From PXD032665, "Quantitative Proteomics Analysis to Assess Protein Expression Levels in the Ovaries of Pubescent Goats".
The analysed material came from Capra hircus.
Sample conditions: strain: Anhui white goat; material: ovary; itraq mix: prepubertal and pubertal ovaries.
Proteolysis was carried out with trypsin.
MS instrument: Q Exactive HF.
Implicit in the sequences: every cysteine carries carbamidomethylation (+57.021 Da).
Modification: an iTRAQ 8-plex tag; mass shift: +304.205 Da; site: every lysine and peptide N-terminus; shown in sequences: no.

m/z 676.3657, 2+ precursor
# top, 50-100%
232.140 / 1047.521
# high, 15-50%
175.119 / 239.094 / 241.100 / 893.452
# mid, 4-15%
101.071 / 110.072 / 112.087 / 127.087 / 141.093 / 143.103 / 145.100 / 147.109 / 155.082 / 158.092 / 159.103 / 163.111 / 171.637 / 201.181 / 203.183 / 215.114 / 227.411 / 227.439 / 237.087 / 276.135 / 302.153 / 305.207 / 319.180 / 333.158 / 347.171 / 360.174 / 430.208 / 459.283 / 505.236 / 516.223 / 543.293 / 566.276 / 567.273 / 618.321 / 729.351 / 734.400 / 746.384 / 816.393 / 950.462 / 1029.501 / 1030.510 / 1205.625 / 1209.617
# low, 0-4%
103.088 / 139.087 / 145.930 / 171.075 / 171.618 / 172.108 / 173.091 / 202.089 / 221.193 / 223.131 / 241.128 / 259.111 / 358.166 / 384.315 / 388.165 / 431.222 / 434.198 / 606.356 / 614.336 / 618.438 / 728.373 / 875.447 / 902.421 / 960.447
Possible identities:
1) PGFQLASDGR, 0.99
Modifications: only the fixed ones; Elemental formula: C52[13C]7H94N17[15N]O18; Theoretical neutral mass: 1350.7199 Da; Precursor error: -2.2 ppm
Annotated peaks:
101.07 immonium Q
112.09 immonium R-NH3
158.09 y1-NH3+
175.12 y1+
215.11 y2-NH3+
232.14 y2+
333.16 int. GFQ
347.17 y3+
434.20 y4+
459.28 b2+
505.24 y5+
606.36 b3+
618.32 y6+
728.37 y7-H2O+
729.35 y7-NH3+
734.40 b4+
746.38 y7+
875.45 y8-H2O+
893.45 y8+
950.46 y9+